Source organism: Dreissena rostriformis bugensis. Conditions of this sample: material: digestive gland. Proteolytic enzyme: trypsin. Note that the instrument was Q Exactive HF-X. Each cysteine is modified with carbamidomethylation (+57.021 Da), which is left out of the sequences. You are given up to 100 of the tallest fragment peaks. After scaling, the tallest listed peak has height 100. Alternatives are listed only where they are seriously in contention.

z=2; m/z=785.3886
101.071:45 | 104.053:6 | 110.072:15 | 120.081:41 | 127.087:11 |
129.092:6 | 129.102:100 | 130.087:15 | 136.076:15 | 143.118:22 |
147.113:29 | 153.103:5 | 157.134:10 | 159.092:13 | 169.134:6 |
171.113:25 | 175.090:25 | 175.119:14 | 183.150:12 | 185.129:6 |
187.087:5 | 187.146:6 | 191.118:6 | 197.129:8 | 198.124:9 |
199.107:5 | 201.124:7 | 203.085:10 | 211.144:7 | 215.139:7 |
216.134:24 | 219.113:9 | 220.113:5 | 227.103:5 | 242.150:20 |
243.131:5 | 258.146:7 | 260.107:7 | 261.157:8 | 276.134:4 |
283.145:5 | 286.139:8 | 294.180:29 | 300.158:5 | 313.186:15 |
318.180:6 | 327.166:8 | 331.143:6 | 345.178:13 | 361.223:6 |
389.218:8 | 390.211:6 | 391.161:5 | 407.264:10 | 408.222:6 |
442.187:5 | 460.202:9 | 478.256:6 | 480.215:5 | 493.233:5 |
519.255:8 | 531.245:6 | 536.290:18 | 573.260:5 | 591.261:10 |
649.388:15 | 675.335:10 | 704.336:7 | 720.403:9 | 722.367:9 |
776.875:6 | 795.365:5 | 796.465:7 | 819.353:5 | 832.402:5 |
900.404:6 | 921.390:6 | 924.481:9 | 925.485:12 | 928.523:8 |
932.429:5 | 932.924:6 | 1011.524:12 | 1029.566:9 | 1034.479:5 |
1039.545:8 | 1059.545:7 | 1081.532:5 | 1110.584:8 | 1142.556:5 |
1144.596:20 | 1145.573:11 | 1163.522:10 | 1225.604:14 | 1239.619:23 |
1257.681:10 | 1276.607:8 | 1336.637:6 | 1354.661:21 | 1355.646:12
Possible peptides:
  AMQPMSGFAIQFNK (strong)
Molecular formula: C70H108N18O19S2
Theoretical neutral mass: 1568.7480 Da
Intensity explained: 40%
Bond coverage: 11 of 13
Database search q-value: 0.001
Protein match: Clathrin adaptor alpha/beta/gamma-adaptin appendage Ig-like subdomain domain-containing protein (DPMN_007483, A0A9D4MXF7)
Protein positions: 56-69
Order not shown by the fragments: A1-M2, G7-F8
Identified fragments:
mz,ion
129.102,y1-H2O
101.071,immonium Q
120.081,immonium F
147.113,y1
175.090,a2
1239.619,y11
536.290,y4
313.186,internal AIQ
130.087,y1-NH3
1011.524,y9
591.261,internal PMSGFA
203.085,b2
675.335,y12-H2O++
924.481,y8
720.403,y6
389.218,internal IQF
519.255,y4-NH3
261.157,y2
331.143,b3
408.222,y3
921.390,b9
390.211,y3-H2O
104.053,immonium M
776.875,precursor-NH3++
1142.556,y10
1034.479,b10
276.134,internal GFA